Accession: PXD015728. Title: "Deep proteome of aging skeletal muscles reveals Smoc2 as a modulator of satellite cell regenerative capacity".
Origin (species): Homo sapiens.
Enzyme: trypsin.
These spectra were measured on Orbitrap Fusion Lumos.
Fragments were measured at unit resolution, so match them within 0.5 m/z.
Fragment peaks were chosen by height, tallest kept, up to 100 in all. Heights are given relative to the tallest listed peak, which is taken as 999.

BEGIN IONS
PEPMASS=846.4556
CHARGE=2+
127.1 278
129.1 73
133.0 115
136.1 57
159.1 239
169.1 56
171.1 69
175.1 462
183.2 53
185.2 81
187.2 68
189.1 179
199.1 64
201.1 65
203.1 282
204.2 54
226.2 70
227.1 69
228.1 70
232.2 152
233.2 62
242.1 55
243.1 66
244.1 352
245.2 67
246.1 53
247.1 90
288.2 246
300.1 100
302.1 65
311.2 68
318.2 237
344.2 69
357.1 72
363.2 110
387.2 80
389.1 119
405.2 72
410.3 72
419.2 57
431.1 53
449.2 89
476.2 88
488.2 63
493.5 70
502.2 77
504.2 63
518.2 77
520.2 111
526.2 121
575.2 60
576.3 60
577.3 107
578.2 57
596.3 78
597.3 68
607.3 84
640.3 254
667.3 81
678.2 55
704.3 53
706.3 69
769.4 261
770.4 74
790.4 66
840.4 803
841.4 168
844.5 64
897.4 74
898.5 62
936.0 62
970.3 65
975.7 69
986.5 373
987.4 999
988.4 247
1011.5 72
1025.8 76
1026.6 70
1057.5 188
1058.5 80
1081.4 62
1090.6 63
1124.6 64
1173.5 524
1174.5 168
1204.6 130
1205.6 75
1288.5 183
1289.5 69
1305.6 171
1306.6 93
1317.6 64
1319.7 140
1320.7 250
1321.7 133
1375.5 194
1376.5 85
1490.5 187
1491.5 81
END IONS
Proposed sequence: GMVVTFAPVNVTTEVK - 0.90
Mods: none; Chemical formula: C76H126N18O23S; Monoisotopic mass: 1690.8964 Da; Precursor error: +0.1 ppm; Explained intensity: 19%; Cleavage: one end was not made by the enzyme
What each peak is: 129.1 is y1-H2O, 171.1 is b2-H2O, 189.1 is b2, 228.1 is y2-H2O, 246.1 is y2, 288.2 is b3, 357.1 is y3-H2O, 387.2 is b4, 476.2 is y4, 488.2 is b5, 577.3 is y5, 607.3 is a6, 678.2 is a7, 706.3 is b7, 790.4 is y7, 986.5 is y9, 1057.5 is y10, 1058.5 is y10 isotope, 1204.6 is y11, 1205.6 is y11 isotope, 1305.6 is y12, 1306.6 is y12 isotope, 1317.6 is b13